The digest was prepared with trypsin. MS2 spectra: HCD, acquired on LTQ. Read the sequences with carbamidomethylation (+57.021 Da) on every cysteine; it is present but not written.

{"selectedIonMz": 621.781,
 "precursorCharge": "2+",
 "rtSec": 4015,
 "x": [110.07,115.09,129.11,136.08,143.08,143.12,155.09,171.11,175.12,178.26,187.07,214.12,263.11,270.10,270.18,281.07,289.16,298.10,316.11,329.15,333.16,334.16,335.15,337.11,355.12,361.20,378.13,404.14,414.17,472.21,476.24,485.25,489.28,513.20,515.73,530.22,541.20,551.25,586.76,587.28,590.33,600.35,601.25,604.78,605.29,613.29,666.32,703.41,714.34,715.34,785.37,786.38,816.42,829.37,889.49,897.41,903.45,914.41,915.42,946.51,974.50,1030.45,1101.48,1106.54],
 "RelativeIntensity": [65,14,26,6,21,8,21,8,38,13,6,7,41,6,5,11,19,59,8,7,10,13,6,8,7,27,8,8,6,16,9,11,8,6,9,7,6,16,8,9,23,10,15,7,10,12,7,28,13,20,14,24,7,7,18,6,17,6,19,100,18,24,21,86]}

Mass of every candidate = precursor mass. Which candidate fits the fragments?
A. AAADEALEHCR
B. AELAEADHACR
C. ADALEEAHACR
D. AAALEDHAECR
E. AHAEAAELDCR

A, namely AAADEALEHCR. b and y ions matched to peaks: 10 for A, 2 for B, 3 for C, 4 for D and 2 for E.

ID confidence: firm
Peak labels: immonium H = 110.07, y1 = 175.12, b2 = 143.08, y3 = 472.21, y4 = 601.25, a2 = 115.09, y6 = 785.37, y5 = 714.34, int. ADE = 316.11, b3 = 214.12, b4 = 329.15, y2 = 335.15, y7 = 914.41
Another precursor seems to contribute: HCGWLTAATAR (2+, m/z 622.30): b2 = 298.10, b3 = 355.12, y5 = 489.28, b4 = 541.20, y6 = 590.33, y7 = 703.41, y8 = 889.49, b8 = 897.41, y9 = 946.51, y10 = 1106.54